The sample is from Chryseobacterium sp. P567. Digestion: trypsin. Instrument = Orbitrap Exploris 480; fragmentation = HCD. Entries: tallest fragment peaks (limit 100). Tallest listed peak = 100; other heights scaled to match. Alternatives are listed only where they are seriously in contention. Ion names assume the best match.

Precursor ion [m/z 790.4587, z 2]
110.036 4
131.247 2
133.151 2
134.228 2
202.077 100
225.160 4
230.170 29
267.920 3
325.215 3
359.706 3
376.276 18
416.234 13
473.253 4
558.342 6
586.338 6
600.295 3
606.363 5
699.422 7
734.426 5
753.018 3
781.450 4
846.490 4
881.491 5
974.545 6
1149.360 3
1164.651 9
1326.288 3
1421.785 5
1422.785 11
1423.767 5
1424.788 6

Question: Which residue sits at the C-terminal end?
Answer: K = lysine.

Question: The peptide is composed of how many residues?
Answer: 10 residues long.

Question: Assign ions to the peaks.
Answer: y(1) = 376.28; y(3) = 606.36; y(4) = 734.43; y(5) = 881.49; b(2) = 416.23; b(3) = 473.25; b(4) = 586.34; b(5) = 699.42; b(6) = 846.49; b(7) = 974.55; a(4) = 558.34; precursor-H2O++ = 781.45; cleaved tag = 230.17

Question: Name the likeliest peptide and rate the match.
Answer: (tmt)-ADGLIFQTEK(tmt)
Confidence: firm, 99%

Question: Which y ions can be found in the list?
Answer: y1, y3, y4 and y5.

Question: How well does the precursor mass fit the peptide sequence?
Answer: The computed m/z is 790.4584; the error is therefore +0.3 ppm.